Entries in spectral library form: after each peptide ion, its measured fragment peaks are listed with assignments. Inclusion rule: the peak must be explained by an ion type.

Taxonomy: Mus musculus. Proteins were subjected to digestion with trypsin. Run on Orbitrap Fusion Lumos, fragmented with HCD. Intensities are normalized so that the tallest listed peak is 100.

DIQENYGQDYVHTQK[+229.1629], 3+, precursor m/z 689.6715
MZ=201.124|INT=100 a2
MZ=605.382|INT=93 y3
MZ=742.441|INT=90 y4
MZ=376.276|INT=58 y1
MZ=230.170|INT=53 tag ion
MZ=504.335|INT=46 y2
MZ=136.076|INT=26 Imm-Y
MZ=371.724|INT=25 y4^2
MZ=652.844|INT=23 y9^2
MZ=841.509|INT=22 y5
MZ=362.719|INT=21 y4-18^2
MZ=724.430|INT=21 y4-18
MZ=1004.573|INT=16 y6
MZ=1119.600|INT=14 y7
MZ=301.115|INT=14 internal GQD
MZ=229.118|INT=13 b2
MZ=258.109|INT=9 internal QE
MZ=643.838|INT=9 y9-18^2
MZ=250.119|INT=9 internal NY-28
MZ=464.178|INT=8 internal ENYG
MZ=487.308|INT=8 y2-17
MZ=357.177|INT=7 b3
MZ=244.093|INT=7 internal EN
MZ=1304.677|INT=7 y9
MZ=230.113|INT=6 internal TQ
MZ=239.114|INT=6 internal HT
MZ=240.098|INT=6 internal QE-18
MZ=560.304|INT=6 y7^2
MZ=587.372|INT=5 y3-18
MZ=615.820|INT=5 y8-17^2
MZ=186.088|INT=5 internal GQ
MZ=502.791|INT=5 y6^2
MZ=734.371|INT=5 y10^2
MZ=279.098|INT=5 internal DY
MZ=278.113|INT=5 internal NY
MZ=412.254|INT=5 y5-18^2
MZ=421.259|INT=4 y5^2
MZ=407.156|INT=4 internal ENY
MZ=846.915|INT=4 y12-18^2
MZ=400.197|INT=4 internal YVH
MZ=725.373|INT=4 y10-18^2
MZ=237.134|INT=4 internal VH
MZ=212.103|INT=4 internal TQ-18
MZ=823.498|INT=4 y5-18
MZ=1101.583|INT=4 y7-18
MZ=251.103|INT=3 internal DY-28
Conf.: 99%